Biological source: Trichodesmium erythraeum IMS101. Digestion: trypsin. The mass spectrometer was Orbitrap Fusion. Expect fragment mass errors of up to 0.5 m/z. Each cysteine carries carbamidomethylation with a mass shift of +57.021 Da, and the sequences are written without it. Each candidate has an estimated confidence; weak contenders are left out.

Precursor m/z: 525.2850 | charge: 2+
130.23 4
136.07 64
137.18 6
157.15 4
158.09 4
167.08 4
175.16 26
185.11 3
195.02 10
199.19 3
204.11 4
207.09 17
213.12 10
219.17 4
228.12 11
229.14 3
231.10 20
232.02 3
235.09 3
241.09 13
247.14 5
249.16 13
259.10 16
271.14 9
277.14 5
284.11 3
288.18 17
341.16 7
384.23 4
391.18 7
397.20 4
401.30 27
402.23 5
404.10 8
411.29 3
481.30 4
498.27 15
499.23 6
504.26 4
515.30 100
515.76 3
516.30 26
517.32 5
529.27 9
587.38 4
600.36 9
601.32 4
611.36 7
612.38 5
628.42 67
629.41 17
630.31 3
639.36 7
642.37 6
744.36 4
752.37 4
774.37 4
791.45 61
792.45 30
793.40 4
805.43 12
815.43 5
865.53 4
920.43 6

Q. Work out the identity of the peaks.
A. 175.16 = y1 +R | 288.18 = y2 +I | 401.30 = y3 +L | 515.30 = y4 +N | 628.42 = y5 +L | 791.45 = y6 +Y | 920.43 = y7 +E | 259.10 = b2 +EE | 157.15 = y1-H2O | 158.09 = y1-NH3 | 271.14 = y2-NH3 | 384.23 = y3-NH3 | 498.27 = y4-NH3 | 611.36 = y5-NH3 | 774.37 = y6-NH3 | 241.09 = b2-H2O | 404.10 = b3-H2O | 744.36 = b6-H2O | 231.10 = a2 | 136.07 = imm. Y | 402.23 = y3 13C | 499.23 = y4-NH3 13C | 629.41 = y5 13C | 792.45 = y6 13C

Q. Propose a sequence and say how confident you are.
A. EEYLNLIR
How sure: 99%

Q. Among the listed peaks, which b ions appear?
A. b2.